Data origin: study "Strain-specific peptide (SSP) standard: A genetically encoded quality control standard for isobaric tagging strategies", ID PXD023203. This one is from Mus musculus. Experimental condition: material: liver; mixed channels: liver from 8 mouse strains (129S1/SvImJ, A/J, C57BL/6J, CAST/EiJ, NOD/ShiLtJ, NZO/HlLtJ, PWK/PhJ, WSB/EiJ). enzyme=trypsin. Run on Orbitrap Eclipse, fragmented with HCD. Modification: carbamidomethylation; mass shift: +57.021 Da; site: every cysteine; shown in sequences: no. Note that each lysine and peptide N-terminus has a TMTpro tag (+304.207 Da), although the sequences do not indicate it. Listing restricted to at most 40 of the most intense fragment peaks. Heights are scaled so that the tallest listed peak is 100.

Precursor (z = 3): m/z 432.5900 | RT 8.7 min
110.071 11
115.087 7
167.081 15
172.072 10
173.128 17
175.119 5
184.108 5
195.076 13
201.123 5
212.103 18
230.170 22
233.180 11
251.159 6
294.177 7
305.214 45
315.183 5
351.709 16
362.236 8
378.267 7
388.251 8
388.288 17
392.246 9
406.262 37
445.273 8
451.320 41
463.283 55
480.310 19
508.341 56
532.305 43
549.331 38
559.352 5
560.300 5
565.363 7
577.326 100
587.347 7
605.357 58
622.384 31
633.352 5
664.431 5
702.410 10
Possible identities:
1. TGNPNGK | confident
Mods: only the fixed ones
Molecular formula: C43[13C]14H96N12[15N]4O17
Precursor error: -0.7 ppm
Explained intensity: 68%
Observed mass: 1294.748 Da
Identified fragments: b3 at 577.33; y3-NH3 at 605.36; y2 at 508.34; b2 at 463.28; tag ion at 305.21; y1 at 451.32; a3 at 549.33; b1 at 406.26; y3 at 622.38; internal NP at 212.10; y4-NH3++ at 351.71; y4-NH3 at 702.41; internal GN at 172.07; b2-H2O at 445.27; a1 at 378.27; internal NP-CO at 184.11; b3-NH3 at 560.30